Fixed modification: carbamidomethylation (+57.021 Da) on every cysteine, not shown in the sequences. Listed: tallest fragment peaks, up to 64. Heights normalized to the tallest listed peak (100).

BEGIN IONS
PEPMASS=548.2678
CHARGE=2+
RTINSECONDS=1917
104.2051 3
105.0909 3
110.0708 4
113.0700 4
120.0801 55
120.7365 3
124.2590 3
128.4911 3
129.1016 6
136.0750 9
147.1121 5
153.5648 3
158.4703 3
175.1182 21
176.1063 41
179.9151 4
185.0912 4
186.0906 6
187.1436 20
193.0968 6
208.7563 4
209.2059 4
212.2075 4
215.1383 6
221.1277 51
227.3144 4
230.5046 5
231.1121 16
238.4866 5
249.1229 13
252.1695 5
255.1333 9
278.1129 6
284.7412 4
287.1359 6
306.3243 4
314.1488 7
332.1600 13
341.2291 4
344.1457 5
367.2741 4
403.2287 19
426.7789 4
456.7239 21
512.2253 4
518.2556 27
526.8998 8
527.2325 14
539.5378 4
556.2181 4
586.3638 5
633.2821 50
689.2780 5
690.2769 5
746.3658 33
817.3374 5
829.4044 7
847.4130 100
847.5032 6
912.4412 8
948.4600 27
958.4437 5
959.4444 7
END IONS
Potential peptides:
- FTTLDDVER	99%
Modified residues: none | Protein match: Phenylalanine--tRNA ligase beta subunit (pheT, A5FFM8) | Location: 300-308 | Taxon: Flavobacterium johnsoniae
Fragment ions:
120.08 → Imm-F
175.12 → y1
187.14 → internal TL-CO
215.14 → internal TL
221.13 → a2
231.11 → b2-H2O
249.12 → b2
287.14 → y2-NH3
332.16 → b3-H2O
344.15 → internal LDD
403.23 → y3
518.26 → y4
633.28 → y5
746.37 → y6
829.40 → y7-H2O
847.41 → y7
948.46 → y8

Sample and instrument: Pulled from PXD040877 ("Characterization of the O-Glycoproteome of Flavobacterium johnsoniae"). Sample source (organism): Flavobacterium johnsoniae UW101. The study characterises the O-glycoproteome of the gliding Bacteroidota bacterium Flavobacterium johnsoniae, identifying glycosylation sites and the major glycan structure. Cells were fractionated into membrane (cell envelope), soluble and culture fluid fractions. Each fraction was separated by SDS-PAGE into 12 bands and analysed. Sample details: strain: UW101; extract: SDS-PAGE gel bands, trypsin digest. The peptides come from proteins digested with trypsin. The peptides were measured on Orbitrap Fusion Lumos.